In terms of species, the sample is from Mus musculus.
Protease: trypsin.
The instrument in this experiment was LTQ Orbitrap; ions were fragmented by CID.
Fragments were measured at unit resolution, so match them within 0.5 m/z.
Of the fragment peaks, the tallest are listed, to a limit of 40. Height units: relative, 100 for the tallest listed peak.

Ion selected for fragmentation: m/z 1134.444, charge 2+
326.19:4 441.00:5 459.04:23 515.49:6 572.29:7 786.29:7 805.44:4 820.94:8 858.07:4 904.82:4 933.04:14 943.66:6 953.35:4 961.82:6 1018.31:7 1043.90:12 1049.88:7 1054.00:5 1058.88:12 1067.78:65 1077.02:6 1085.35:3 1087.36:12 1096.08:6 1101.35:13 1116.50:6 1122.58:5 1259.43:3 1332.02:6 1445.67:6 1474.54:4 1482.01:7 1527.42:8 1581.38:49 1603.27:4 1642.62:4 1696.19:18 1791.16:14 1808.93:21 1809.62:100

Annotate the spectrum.
441.00 y4-H2O; 459.04 y4; 572.29 y5; 786.29 y7; 943.66 y17-H2O 2+; 1018.31 b18 2+; 1058.88 b19-H2O 2+; 1067.78 b19 2+; 1259.43 y12; 1527.42 y14; 1581.38 b14; 1642.62 y15; 1696.19 b15; 1809.62 b16

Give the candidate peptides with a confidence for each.
FSEMMDHMGGDEDVDLPEVD - 0.99

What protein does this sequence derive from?
Prostaglandin E synthase 3 (Ptges3, Q9R0Q7), residues 123 to 142.

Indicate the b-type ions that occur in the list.
b14, b15, b16, b18 and b19.